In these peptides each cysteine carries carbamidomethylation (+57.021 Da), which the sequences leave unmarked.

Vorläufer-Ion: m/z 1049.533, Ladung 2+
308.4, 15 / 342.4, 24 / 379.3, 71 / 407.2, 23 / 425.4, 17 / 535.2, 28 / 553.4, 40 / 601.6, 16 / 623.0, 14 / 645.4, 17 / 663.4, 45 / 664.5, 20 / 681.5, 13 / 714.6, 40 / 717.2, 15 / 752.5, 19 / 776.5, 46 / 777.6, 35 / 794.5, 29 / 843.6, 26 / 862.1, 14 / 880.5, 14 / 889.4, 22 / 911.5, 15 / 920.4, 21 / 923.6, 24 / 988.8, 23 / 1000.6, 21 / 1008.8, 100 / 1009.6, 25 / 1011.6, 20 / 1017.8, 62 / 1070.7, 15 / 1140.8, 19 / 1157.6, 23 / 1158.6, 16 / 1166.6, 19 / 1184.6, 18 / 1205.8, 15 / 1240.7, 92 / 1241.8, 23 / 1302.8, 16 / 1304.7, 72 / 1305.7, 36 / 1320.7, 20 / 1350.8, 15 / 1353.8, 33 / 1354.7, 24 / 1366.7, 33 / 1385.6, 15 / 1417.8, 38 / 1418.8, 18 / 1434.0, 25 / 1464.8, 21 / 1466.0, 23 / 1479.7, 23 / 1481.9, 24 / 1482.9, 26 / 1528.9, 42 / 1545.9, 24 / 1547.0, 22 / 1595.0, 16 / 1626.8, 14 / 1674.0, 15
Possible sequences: {"EASHKQIM[Oxidation]ENAEINNIIK": "almost certain"}
Modified residues: oxidation on M8
Chemical formula: C88H148N26O31S
Calculated monoisotopic mass: 2097.0525 Da
Intensity explained: 44%
Bond coverage: 10 of 17
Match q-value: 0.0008
Residues the ladder does not order: E1-H4, N14-K18
Fragment matches:
  1304.7 y11
  776.5 b7-18
  663.4 b6-18
  1528.9 y13-17
  553.4 b5
  714.6 y6
  1417.8 y12
  1305.7 y11 13C
  1366.7 b12-18
  794.5 b7
  843.6 y7
  1545.9 y13
  923.6 b8-18
  1157.6 y10
  407.2 b4-18
  1479.7 b13-18
  1547.0 y13 13C
  1011.6 y9-17
  664.5 b6-18 13C
  1166.6 b10-18
  1418.8 y12 13C
  1184.6 b10
  425.4 b4
  601.6 y5
  1158.6 y10 13C
  1070.7 b9
  1674.0 y14
  681.5 b6

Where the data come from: This one is from Gallus gallus. Digestion of the proteins employed trypsin. The mass spectrometer used for acquisition was LTQ Orbitrap Velos. MS2 resolution: low (0.5 m/z tolerance).